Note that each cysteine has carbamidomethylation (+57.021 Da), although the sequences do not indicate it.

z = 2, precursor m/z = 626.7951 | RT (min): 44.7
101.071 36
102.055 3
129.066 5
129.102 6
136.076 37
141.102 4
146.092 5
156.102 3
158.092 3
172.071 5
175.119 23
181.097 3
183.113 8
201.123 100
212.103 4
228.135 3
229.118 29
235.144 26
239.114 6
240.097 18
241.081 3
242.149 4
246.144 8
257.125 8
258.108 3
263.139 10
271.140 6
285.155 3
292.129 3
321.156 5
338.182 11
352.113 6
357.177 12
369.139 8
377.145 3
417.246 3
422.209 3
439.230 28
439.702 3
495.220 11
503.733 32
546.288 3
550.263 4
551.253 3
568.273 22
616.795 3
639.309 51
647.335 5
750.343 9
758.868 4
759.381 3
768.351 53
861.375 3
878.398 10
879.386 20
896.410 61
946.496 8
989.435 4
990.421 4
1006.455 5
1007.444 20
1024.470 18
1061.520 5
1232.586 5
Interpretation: DLQQEAETYR
Estimated probability: 99%
Elemental formula: C52H81N15O21
Precursor error: +2.0 ppm
Cleavages seen: 8 of 9
Taxon: Homo sapiens
Stretches of unproven order: D1-L2
Interpreted peaks: Imm-Q at 101.071; Imm-E at 102.055; Imm-Y at 136.076; y1-17 at 158.092; y1 at 175.119; a2 at 201.123; b2 at 229.118; internal-QE-18 at 240.097; internal-LQ at 242.149; internal-QQ at 257.125; internal-QE at 258.108; y2-17 at 321.156; y2 at 338.182; b3 at 357.177; y3 at 439.230; y7-18^2 at 439.702; y8-18^2 at 503.733; y4-18 at 550.263; y4 at 568.273; y5 at 639.309; y6-18 at 750.343; y6 at 768.351; y7-18 at 878.398; y7-17 at 879.386; y7 at 896.410; y8-18 at 1006.455; y8-17 at 1007.444; y8 at 1024.470

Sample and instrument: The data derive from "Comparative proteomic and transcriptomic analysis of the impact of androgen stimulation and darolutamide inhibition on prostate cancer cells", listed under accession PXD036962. Species of origin: Homo sapiens. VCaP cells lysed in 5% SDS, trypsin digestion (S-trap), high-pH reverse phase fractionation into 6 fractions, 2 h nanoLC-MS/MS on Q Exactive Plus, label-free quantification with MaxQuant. Sample details: strain: VCaP; material: prostate cancer cell line. For digestion, trypsin was used. Precursors were fragmented using HCD; instrument: Q Exactive Plus.